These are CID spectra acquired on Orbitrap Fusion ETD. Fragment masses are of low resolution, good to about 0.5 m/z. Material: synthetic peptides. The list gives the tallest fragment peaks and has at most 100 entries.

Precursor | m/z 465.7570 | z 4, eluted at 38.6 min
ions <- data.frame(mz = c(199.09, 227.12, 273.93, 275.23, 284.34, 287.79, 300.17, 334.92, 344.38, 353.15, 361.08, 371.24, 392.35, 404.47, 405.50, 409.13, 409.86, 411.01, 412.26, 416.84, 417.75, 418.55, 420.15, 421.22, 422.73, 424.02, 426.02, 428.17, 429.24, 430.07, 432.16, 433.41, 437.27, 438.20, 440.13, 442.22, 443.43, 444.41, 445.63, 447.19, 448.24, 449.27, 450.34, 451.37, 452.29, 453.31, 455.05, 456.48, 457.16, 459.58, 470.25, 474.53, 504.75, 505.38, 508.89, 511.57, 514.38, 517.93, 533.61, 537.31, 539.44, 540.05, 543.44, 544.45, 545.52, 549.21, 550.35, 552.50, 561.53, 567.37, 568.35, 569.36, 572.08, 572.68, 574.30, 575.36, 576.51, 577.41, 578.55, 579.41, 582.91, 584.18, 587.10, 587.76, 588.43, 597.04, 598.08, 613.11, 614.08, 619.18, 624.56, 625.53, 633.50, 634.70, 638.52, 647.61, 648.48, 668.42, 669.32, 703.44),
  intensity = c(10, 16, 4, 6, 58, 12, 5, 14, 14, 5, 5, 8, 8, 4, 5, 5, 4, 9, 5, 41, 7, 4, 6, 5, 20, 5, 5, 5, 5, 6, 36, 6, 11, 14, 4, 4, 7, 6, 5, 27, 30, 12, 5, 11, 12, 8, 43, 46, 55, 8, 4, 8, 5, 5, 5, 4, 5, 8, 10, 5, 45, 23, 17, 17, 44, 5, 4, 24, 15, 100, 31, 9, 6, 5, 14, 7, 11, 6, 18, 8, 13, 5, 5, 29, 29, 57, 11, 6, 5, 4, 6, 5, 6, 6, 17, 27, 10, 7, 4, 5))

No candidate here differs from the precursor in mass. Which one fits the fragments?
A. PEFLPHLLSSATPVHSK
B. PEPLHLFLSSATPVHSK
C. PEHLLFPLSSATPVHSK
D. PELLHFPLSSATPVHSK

B: PEPLHLFLSSATPVHSK.

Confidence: 0.99
Assigned peaks: y3 (371.24), y4 (470.25), y5 (567.37), y5++ (284.34), y6 (668.42), y9++ (457.16), y15+++ (545.52), b2 (227.12), b4 (437.27), b5 (574.30), b5++ (287.79), b6++ (344.38), b8++ (474.53), b9++ (517.93), b10++ (561.53), b11++ (597.04), b12++ (647.61), y4-H2O (452.29), a2 (199.09), y5 isotope (568.35), b5 isotope (575.36)